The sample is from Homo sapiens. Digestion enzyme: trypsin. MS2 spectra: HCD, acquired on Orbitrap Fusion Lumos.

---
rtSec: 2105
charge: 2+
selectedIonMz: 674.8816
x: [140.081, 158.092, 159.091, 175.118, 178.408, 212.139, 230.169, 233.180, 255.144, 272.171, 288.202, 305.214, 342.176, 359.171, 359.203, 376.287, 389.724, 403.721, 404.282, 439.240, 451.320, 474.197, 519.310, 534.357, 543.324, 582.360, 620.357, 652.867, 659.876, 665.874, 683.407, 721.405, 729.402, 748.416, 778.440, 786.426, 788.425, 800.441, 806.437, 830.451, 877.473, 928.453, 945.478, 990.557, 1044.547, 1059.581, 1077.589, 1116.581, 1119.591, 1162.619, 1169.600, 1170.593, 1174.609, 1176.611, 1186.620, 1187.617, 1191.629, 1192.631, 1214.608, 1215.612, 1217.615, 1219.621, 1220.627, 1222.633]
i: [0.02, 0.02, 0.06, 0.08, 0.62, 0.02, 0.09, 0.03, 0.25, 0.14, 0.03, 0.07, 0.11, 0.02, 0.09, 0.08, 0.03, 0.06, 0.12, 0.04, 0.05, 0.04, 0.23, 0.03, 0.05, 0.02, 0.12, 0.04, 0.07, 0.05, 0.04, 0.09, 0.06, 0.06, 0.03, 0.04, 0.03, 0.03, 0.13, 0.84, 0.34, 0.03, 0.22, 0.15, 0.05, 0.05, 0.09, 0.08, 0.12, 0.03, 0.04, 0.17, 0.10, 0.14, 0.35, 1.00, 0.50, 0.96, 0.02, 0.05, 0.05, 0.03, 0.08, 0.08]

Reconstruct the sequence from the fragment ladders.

In neutral form, the 2+ precursor at m/z 674.8816 has a mass of 1347.749 Da.

Stepping through the y ions from the C-terminus, beginning from water plus a proton (19.018):
y1 175.118: +156.100 = R
y2 272.171: +97.053 = P
y3 359.203: +87.032 = S
y5 543.324: +184.121 = a gap (could be A + L/I, in either order)
y6 729.402: +186.078 = W
y7 830.451: +101.049 = T
y8 945.478: +115.027 = D
Subtracting the last y ion from MH+: 403.28 = V with the terminal +304.21

From a start of one proton (1.007), the b ions read from the N-terminal end:
b1 404.282: +403.275 = V with the terminal +304.21
b2 519.310: +115.028 = D
b3 620.357: +101.047 = T
b4 806.437: +186.080 = W
b5 877.473: +71.036 = A
b6 990.557: +113.084 = L/I
b7 1077.589: +87.032 = S
Gap between the last b ion and the whole peptide (MH+, less water): 253.16 = a gap (could be P + R, in either order)

The matching sequence is (+304.21)-VDTWAISPR, which has a calculated mass of 1347.747 Da. The mass differences alone cannot distinguish L from I.

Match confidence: 99%
Peak identities: 175.118 (y1); 272.171 (y2); 359.203 (y3); 543.324 (y5); 729.402 (y6); 830.451 (y7); 945.478 (y8); 404.282 (b1); 519.310 (b2); 620.357 (b3); 806.437 (b4); 877.473 (b5); 990.557 (b6); 1077.589 (b7); 158.092 (y1-NH3); 255.144 (y2-NH3); 342.176 (y3-NH3); 928.453 (y8-NH3); 788.425 (b4-H2O); 1059.581 (b7-H2O); 376.287 (a1); 778.440 (a4); 665.874 (prec-H2O²⁺); 359.171 (internal TWA); 474.197 (internal DTWA); 159.091 (imm W); 305.214 (tag ion)